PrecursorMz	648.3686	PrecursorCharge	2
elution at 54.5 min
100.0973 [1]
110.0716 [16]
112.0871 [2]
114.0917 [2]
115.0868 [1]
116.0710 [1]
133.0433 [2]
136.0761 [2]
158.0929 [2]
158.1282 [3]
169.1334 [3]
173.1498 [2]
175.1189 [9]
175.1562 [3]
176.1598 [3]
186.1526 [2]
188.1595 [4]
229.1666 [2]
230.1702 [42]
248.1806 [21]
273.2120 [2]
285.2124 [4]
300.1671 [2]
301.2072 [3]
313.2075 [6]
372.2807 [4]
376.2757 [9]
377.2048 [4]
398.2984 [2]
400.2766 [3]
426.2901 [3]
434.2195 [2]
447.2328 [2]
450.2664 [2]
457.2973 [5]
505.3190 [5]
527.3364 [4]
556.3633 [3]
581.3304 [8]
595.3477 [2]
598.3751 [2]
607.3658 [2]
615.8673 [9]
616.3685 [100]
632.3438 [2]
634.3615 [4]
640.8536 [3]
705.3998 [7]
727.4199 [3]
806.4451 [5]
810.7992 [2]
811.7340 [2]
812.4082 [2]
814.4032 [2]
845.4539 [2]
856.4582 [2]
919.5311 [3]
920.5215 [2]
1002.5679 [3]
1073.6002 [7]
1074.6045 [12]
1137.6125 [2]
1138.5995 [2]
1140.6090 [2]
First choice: (tmt)-M(ox)LTAEEK(tmt), probable, 90%
Modified residues: a TMT 6/10/11-plex tag on the N-terminus, oxidation on M1 and a TMT 6/10/11-plex tag on K7 | Calculated monoisotopic mass: 1294.7208 Da | Protein match: Hemoglobin subunit beta (HBB, P02070) | Location: 1-7 | Protein's organism: Bos taurus | Measured neutral mass: 1294.723 Da
Fragment annotation: 230.1702 cleaved tag; 376.2757 y1; 377.2048 b1; 426.2901 b2-CH4SO; 505.3190 y2; 527.3364 b3-CH4SO; 598.3751 b4-CH4SO; 616.3685 parent-CH4SO^2; 634.3615 y3; 705.3998 y4; 727.4199 b5-CH4SO; 806.4451 y5; 856.4582 b6-CH4SO; 919.5311 y6

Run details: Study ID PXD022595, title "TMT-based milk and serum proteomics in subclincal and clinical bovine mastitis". Source species: Bos taurus. BCA protein assay; 35 µg protein reduced (DTT), alkylated (IAA), acetone-precipitated, trypsin-digested; TMT sixplex labelling with pooled internal standard; DDA LC-MS/MS on Q Exactive. Peptides were produced with trypsin as the protease. Source instrument: Q Exactive.